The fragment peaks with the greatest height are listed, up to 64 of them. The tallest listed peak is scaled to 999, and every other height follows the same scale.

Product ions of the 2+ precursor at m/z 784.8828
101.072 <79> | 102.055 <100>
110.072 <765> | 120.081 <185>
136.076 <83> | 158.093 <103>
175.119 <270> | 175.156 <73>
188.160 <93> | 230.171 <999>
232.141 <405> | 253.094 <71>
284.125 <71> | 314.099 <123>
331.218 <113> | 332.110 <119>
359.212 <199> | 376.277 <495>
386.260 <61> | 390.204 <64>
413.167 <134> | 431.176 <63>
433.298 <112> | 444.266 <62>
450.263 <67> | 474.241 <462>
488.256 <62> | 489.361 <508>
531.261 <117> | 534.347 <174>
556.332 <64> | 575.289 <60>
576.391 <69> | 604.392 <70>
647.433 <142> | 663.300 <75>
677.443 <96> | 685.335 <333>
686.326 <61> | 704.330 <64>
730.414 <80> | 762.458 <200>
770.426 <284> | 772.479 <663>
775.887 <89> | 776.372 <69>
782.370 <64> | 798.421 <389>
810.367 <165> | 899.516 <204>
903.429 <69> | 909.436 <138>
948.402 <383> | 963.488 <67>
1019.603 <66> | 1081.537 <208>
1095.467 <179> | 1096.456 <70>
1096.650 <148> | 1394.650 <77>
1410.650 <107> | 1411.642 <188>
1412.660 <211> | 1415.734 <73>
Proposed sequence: (tmt)-C(cam)SEGFVLAEDGR
Chance of being right: 90%
Mods: a TMT 6/10/11-plex tag on the N-terminus and carbamidomethylation on C1; Formula: C63[13C]4H106N17[15N]O23S; Calculated mass: 1567.7503 Da; Error: +0.4 ppm; Explained intensity: 25%; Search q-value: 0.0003; Species: Homo sapiens; Observed mass: 1567.751 Da
Ions assigned: y1 at 175.12 | y2 at 232.14 | y9 at 963.49 | b1 at 390.20 | b4 at 663.30 | b5 at 810.37 | b6 at 909.44 | b11 at 1394.65 | y1-NH3 at 158.09 | a5 at 782.37 | parent-H2O++ at 775.89 | parent-NH3++ at 776.37 | imm. E at 102.06 | imm. F at 120.08 | whole tag at 230.17

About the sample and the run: The sample comes from Homo sapiens. Sample details: run type: fraction series; material: synovial tissue; mixed groups: rheumatoid arthritis pools and osteoarthritis pools; extract: high pH reversed-phase peptide fraction. Peptides were generated by digestion with trypsin. Acquired on Q Exactive with HCD.